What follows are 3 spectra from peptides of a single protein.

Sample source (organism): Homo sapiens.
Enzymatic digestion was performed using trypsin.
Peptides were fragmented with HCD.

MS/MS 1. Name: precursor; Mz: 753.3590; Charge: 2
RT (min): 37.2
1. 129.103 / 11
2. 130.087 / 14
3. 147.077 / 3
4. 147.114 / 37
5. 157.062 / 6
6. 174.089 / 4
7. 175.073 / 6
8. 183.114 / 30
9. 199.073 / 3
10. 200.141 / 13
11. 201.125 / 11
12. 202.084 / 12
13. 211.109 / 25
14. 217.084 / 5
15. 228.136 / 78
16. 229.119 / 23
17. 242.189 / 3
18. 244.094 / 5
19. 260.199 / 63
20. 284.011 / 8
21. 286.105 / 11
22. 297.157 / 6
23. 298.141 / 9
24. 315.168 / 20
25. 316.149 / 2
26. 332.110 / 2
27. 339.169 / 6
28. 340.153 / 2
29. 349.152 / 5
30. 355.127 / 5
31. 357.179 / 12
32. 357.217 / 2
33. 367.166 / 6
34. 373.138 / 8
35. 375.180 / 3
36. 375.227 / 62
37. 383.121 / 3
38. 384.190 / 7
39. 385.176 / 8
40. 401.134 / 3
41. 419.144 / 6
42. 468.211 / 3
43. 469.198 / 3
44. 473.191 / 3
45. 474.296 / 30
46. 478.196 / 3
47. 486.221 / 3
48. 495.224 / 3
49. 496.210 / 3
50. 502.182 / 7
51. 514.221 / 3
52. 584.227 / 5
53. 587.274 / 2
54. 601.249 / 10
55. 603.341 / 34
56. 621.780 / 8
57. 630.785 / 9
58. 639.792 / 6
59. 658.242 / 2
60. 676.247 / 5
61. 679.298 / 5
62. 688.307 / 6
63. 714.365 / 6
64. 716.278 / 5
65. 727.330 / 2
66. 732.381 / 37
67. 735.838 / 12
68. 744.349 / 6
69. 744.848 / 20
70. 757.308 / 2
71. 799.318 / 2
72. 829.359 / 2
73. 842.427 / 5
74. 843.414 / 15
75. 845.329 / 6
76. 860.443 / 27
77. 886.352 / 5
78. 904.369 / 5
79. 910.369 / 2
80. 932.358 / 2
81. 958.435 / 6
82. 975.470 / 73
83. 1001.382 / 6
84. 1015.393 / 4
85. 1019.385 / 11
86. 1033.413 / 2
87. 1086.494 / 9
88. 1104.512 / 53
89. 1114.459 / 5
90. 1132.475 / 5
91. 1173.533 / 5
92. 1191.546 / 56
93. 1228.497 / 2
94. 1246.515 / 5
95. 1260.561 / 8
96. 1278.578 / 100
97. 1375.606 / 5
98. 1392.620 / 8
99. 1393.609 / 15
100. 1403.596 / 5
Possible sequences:
- LNSSEDQEEVDIK (confidence 99%)
Fragment ions:
129.10 y(1)-H2O
130.09 y(1)-NH3
147.08 SS-CO internal
147.11 y(1)
157.06 SS-H2O internal
174.09 NS-CO internal
175.07 SS internal
199.07 SE-H2O internal
200.14 a(2)
201.13 EV-CO internal
202.08 NS internal
211.11 b(2)-NH3
217.08 SE internal
228.14 b(2)
229.12 EV internal
242.19 y(2)-H2O
244.09 DQ internal
260.20 y(2)
297.16 b(3)-H2O
298.14 b(3)-NH3
315.17 b(3)
332.11 SED internal
355.13 EDQ-H2O internal
357.22 y(3)-H2O
373.14 EDQ internal
375.23 y(3)
384.19 b(4)-H2O
385.18 b(4)-NH3
419.14 SSED internal
473.19 EEVD internal
474.30 y(4)
486.22 QEEV internal
502.18 EDQE internal
514.22 b(5)-NH3
587.27 y(10)-H2O^2+
603.34 y(5)
630.79 y(11)-H2O^2+
639.79 y(11)^2+
688.31 y(12)-NH3^2+
732.38 y(6)
744.35 prec-H2O^2+
744.85 prec-NH3^2+
757.31 b(7)-NH3
842.43 y(7)-H2O
843.41 y(7)-NH3
860.44 y(7)
886.35 b(8)-NH3
958.44 y(8)-NH3
975.47 y(8)
1015.39 b(9)-NH3
1086.49 y(9)-H2O
1104.51 y(9)
1114.46 b(10)-NH3
1173.53 y(10)-H2O
1191.55 y(10)
1228.50 b(11)-H2O
1246.52 b(11)
1260.56 y(11)-H2O
1278.58 y(11)
1375.61 y(12)-NH3
1392.62 y(12)

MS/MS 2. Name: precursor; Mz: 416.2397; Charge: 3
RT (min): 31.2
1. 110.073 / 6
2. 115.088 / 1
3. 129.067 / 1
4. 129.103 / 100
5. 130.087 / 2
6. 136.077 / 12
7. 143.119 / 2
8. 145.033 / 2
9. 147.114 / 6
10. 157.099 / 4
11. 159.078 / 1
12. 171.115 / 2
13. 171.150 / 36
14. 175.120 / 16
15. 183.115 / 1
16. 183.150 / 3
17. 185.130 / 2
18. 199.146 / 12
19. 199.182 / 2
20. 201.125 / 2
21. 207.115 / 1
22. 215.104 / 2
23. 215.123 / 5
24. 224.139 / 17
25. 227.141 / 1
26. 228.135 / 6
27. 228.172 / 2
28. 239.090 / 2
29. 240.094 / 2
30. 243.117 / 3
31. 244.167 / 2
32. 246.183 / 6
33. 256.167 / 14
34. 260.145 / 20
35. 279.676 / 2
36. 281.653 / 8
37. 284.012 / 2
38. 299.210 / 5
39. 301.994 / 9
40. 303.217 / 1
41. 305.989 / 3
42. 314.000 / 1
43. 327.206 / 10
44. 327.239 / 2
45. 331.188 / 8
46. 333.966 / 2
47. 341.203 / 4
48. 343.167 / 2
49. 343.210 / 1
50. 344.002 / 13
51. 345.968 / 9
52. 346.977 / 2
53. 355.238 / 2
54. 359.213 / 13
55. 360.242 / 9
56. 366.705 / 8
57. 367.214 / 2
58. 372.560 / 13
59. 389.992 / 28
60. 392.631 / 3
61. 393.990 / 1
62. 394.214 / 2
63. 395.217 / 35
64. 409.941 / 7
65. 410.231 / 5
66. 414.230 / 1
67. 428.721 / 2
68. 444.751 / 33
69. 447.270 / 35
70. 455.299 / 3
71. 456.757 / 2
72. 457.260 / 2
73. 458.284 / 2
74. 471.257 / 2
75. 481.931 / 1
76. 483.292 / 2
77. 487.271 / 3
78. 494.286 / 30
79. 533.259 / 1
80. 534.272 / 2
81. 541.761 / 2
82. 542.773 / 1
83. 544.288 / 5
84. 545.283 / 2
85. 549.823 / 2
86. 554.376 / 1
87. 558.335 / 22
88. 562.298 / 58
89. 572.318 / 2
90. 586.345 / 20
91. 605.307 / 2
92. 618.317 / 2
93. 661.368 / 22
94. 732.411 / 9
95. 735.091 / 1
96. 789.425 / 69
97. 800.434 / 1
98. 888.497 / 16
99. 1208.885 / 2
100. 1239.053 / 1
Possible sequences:
- MKVVGAVDSGKR (confidence 99%)
Fragment ions:
129.07 GA internal
129.10 VG-CO internal
143.12 AV-CO internal
157.10 VG internal
171.12 AV internal
171.15 VV-CO internal
175.12 y(1)
199.15 VV internal
215.10 VD internal
224.14 y(4)^2+
228.14 VGA internal
228.17 KV internal
243.12 b(2)-NH3
256.17 VVG internal
260.15 b(2)
281.65 y(5)^2+
303.22 y(2)
327.21 VVGA internal
327.24 KVV internal
331.19 y(6)^2+
341.20 b(3)-H2O
343.17 GAVD internal
343.21 b(7)^2+
359.21 b(3)
360.24 y(3)
366.71 y(7)^2+
372.56 y(11)^3+
395.22 y(8)^2+
410.23 prec-H2O^3+
444.75 y(9)^2+
447.27 y(4)
458.28 b(4)
494.29 y(10)^2+
544.29 y(5)-H2O
549.82 y(11)-NH3^2+
558.34 y(11)^2+
562.30 y(5)
586.35 b(6)
661.37 y(6)
732.41 y(7)
789.43 y(8)
800.43 b(8)
888.50 y(9)

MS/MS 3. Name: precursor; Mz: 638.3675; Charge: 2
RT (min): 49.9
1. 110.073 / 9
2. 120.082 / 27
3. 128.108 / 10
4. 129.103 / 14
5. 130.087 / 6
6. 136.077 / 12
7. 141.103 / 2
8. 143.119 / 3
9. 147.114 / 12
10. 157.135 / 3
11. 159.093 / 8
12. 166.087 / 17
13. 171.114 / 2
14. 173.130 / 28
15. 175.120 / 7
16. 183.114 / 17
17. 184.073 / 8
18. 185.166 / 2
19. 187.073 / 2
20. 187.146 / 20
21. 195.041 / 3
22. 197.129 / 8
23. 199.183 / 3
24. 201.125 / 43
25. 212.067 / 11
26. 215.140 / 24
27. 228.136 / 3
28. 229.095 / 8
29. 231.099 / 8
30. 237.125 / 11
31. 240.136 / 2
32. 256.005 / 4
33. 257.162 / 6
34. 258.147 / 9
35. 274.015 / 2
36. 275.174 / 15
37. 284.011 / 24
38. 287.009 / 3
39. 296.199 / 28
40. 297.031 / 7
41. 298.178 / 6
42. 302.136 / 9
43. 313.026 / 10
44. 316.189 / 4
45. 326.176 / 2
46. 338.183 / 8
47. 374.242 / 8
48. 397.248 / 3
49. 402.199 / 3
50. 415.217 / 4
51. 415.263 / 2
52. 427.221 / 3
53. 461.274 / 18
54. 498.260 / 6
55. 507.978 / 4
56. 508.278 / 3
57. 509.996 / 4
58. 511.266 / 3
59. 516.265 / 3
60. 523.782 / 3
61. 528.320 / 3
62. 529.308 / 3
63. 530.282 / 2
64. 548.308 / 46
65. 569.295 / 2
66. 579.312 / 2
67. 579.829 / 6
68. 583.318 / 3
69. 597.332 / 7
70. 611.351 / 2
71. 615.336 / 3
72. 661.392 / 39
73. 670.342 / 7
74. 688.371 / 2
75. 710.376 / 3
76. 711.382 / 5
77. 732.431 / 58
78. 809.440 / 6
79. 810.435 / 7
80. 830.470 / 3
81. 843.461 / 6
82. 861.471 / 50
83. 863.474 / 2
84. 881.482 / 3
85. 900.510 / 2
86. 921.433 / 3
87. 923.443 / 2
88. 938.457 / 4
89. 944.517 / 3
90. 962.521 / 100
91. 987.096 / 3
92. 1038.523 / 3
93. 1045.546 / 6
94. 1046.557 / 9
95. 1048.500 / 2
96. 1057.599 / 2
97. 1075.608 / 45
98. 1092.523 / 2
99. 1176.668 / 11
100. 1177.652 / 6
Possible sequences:
- VTITEAISSVQK (confidence 99%)
Fragment ions:
129.10 y(1)-H2O
130.09 y(1)-NH3
147.11 y(1)
173.13 a(2)
183.11 b(2)-H2O
187.15 TI-CO internal
197.13 TI-H2O internal
201.13 b(2)
215.14 TI internal
228.14 VQ internal
231.10 TE internal
257.16 y(2)-H2O
258.15 y(2)-NH3
275.17 y(2)
296.20 b(3)-H2O
298.18 TIT-H2O internal
302.14 TEA internal
316.19 TIT internal
374.24 y(3)
397.25 b(4)-H2O
402.20 SSVQ internal
461.27 y(4)
548.31 y(5)
579.83 y(11)-H2O^2+
597.33 b(6)-H2O
615.34 b(6)
661.39 y(6)
732.43 y(7)
843.46 y(8)-H2O
861.47 y(8)
944.52 y(9)-H2O
962.52 y(9)
1057.60 y(10)-H2O
1075.61 y(10)

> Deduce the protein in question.
Tigger transposable element-derived protein 6 (TIGD6, Q17RP2).

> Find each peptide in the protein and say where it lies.
MKVVGAVDSGKR (18-29), LNSSEDQEEVDIK (338-350), VTITEAISSVQK (464-475).

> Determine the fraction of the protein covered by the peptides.
37 out of 521 residues (7%).